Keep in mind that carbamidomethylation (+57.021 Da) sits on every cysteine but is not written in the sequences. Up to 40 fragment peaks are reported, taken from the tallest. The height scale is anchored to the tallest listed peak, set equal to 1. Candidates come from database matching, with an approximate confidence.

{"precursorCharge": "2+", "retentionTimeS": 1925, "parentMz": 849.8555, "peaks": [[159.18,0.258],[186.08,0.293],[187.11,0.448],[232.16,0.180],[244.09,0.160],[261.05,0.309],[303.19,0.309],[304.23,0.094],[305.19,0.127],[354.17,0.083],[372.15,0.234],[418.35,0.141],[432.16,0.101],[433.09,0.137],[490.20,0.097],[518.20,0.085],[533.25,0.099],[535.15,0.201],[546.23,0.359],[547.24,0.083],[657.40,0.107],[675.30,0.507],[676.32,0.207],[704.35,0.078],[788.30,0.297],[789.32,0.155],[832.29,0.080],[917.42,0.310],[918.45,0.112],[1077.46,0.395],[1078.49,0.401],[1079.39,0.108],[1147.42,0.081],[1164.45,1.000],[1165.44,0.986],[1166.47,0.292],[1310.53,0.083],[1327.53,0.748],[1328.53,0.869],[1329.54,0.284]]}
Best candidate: DAGQYSCEIENEAGR
Est. probability: 99%
Alternatives: nothing close
PTMs: only the fixed ones
Molecular formula: C67H103N21O29S
Mass error: +0.8 ppm
Explained intensity: 59%
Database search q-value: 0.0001
Protein match: Titin (TTN, Q8WZ42)
Order taken from the database: D1-A2, G14-R15
Ion assignments: 159.18 a2; 187.11 b2; 232.16 y2; 244.09 b3; 303.19 y3; 354.17 b4-H2O; 372.15 b4; 432.16 y4; 518.20 b5-NH3; 535.15 b5; 546.23 y5; 547.24 y5 13C; 675.30 y6; 676.32 y6 13C; 788.30 y7; 789.32 y7 13C; 917.42 y8; 918.45 y8 13C; 1077.46 y9; 1147.42 y10-NH3; 1164.45 y10; 1310.53 y11-NH3; 1327.53 y11

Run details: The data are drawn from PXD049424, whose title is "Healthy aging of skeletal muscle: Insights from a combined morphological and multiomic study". The biological material was derived from Homo sapiens. Conditions of this sample: material: skeletal muscle biopsy; clinical group: healthy (no neuromuscular disorder); extract: whole tissue protein lysate, tryptic digest. Cleaved with trypsin. Mass spectrometer: Orbitrap Fusion Lumos. Fragmentation method: HCD. Low-resolution MS/MS; allow 0.5 m/z on fragment masses.